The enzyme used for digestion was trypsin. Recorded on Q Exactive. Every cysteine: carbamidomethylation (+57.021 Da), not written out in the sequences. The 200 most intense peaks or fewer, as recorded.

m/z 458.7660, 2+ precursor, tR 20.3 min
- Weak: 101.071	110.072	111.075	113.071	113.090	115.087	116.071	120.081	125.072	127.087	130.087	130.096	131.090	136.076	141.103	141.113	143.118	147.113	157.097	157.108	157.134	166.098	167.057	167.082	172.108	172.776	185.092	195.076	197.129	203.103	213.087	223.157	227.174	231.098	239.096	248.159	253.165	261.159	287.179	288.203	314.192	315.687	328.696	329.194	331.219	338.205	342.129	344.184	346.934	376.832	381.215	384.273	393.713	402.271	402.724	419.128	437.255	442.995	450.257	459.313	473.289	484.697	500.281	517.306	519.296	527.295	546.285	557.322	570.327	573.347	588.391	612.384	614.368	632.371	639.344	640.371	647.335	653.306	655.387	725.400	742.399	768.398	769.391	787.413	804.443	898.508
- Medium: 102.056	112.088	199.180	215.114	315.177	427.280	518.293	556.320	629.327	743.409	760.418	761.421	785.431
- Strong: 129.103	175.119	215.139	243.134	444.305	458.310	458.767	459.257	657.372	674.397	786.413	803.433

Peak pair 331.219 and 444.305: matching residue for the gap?
Difference 113.086, in line with leucine or isoleucine (L/I) (residue mass 113.084).

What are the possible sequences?
- IETELRR (prob. 99%)

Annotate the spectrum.
175.12 [y1], 331.22 [y2], 444.31 [y3], 573.35 [y4], 287.18 [y4^2], 674.40 [y5], 803.43 [y6], 243.13 [b2], 344.18 [b3], 742.40 [b6], 157.11 [y1-18], 314.19 [y2-17], 427.28 [y3-17], 556.32 [y4-17], 657.37 [y5-17], 328.70 [y5-18^2], 329.19 [y5-17^2], 785.43 [y6-18], 786.41 [y6-17], 393.71 [y6-17^2], 215.14 [a2], 450.26 [p-17^2], 458.77 [p^2], 203.10 [int ET-28], 213.09 [int ET-18], 231.10 [int ET], 500.28 [int TELR], 102.06 [E immonium], 112.09 [R-17 immonium], 113.09 [R-17 immonium+i], 557.32 [y4-17+i], 787.41 [y6-17+i], 804.44 [y6+i]

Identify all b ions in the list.
b2, b3 and b6.

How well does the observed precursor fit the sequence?
Theoretical m/z 458.7642; mass error +4.0 ppm.

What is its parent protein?
Universal stress family protein (FUT82_10575, A0A0B7GYU9, Treponema phagedenis), residues 91 to 97.